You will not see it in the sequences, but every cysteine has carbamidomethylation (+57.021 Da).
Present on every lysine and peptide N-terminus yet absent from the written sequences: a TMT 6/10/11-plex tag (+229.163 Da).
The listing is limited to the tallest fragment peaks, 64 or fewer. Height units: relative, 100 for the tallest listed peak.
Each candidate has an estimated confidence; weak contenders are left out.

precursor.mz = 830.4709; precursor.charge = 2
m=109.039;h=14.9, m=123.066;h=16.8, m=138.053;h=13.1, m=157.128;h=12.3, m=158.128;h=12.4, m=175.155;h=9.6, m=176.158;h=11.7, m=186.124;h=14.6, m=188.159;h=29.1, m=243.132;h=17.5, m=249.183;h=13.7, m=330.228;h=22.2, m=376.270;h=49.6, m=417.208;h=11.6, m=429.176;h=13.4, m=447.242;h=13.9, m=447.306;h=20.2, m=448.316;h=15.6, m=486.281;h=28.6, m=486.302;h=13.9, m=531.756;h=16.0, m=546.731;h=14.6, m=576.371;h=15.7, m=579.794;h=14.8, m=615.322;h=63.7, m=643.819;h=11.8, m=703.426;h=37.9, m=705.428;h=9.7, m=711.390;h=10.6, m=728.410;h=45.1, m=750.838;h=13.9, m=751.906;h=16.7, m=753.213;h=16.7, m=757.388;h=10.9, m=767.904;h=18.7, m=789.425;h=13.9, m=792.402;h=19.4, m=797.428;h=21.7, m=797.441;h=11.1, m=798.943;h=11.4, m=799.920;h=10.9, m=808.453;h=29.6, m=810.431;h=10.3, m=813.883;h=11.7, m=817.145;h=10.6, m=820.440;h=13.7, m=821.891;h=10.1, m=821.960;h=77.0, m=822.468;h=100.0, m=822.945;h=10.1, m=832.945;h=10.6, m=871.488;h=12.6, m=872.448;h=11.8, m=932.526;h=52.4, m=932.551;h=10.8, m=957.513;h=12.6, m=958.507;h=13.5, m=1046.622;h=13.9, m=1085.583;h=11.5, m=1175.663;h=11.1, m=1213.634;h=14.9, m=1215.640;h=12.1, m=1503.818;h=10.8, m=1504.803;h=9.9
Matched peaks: 376.270 y1 | 447.306 y2 | 703.426 y4 | 932.526 y6 | 486.281 b2 | 615.322 b3 | 728.410 b4 | 957.513 b6 | 1085.583 b7 | 1213.634 b8 | 711.390 b4-NH3 | 330.228 a1 | 821.960 parent-NH3 2+ | 822.468 parent-NH3 2+ 13C
Putative peptide: QQEITQQQAK [confident]
Modifications: only the fixed ones; Chemical formula: C65[13C]8H124N18[15N]2O23; Calculated mass: 1658.9357 Da; Share of listed intensity explained: 44%; Observed mass: 1658.927 Da; Stretches of unproven order: Q1-Q2, T5-Q6

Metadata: Experimental condition: organism: Haematococcus pluvialis; material: extracellular vesicles from culture medium; treatment: high light (350 µmol/m2/s) and sodium acetate (45 mM) stress; extract: exosome protein extraction kit, tryptic peptides; method: TMT labelling, HPLC fractionation, LC-MS/MS. Proteolytic enzyme: trypsin.